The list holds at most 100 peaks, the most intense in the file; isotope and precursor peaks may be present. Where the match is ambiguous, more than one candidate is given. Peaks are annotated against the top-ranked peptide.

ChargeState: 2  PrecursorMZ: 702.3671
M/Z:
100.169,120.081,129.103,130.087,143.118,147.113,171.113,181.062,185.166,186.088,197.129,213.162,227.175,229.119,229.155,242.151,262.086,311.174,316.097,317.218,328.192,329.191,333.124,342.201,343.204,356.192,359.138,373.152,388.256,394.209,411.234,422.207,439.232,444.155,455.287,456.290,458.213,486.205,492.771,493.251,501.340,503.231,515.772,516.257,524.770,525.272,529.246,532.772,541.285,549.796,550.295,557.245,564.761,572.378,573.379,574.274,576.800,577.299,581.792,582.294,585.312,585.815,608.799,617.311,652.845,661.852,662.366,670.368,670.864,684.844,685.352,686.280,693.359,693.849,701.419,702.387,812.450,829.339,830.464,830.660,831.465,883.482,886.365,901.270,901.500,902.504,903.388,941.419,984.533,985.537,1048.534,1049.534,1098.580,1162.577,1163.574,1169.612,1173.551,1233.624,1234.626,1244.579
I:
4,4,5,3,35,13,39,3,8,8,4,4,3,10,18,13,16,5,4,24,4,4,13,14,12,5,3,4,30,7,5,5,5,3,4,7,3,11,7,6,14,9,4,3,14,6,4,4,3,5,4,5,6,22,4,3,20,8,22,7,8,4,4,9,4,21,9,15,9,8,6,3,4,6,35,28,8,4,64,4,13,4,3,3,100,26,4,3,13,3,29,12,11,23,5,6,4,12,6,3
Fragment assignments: 147.113 -> y1; 317.218 -> y3; 388.256 -> y4; 501.340 -> y5; 572.378 -> y6; 830.464 -> y8; 901.500 -> y9; 1048.534 -> y10; 524.770 -> y10^2; 1162.577 -> y11; 581.792 -> y11^2; 1233.624 -> y12; 617.311 -> y12^2; 171.113 -> b2; 242.151 -> b3; 356.192 -> b4; 503.231 -> b5; 903.388 -> b9; 129.103 -> y1-H2O; 130.087 -> y1-NH3; 812.450 -> y8-H2O; 883.482 -> y9-H2O; 984.533 -> y10-CH4SO; 492.771 -> y10-CH4SO^2; 516.257 -> y10-NH3^2; 1098.580 -> y11-CH4SO; 549.796 -> y11-CH4SO^2; 1169.612 -> y12-CH4SO; 585.312 -> y12-CH4SO^2; 608.799 -> y12-NH3^2; 439.232 -> b5-CH4SO; 486.205 -> b5-NH3; 557.245 -> b6-NH3; 686.280 -> b7-NH3; 886.365 -> b9-NH3; 143.118 -> a2; 670.368 -> p-CH4SO^2; 693.359 -> p-H2O^2; 693.849 -> p-NH3^2; 186.088 -> int AN; 262.086 -> int NM(+15.99); 333.124 -> int ANM(+15.99); 525.272 -> y10^2 iso1; 550.295 -> y11-CH4SO^2 iso1; 573.379 -> y6 iso1; 582.294 -> y11^2 iso1; 585.815 -> y12-CH4SO^2 iso1; 670.864 -> p-CH4SO^2 iso1; 831.465 -> y8 iso1; 902.504 -> y9 iso1; 985.537 -> y10-CH4SO iso1; 1049.534 -> y10 iso1; 1163.574 -> y11 iso1; 1234.626 -> y12 iso1
Peptide call: GLANM(+15.99)AEEALAGLK, near certain, 99%
Molecular formula: C59H102N16O21S; Monoisotopic mass: 1402.7126 Da; Precursor mass error: +5.0 ppm; Intensity explained: 69%; Cleavages seen: 10 of 13; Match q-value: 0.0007; From protein: Uncharacterized protein (SAMN02745219_03056, A0A1M6L4V5); Protein positions: 21-34; Precursor neutral mass: 1402.720 Da; Peptide ends: one end was not made by the enzyme

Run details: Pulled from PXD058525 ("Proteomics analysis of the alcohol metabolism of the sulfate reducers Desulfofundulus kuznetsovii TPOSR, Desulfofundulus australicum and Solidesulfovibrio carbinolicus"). Protease for the digest: trypsin. Spectra were recorded on Orbitrap Exploris 480 using HCD fragmentation.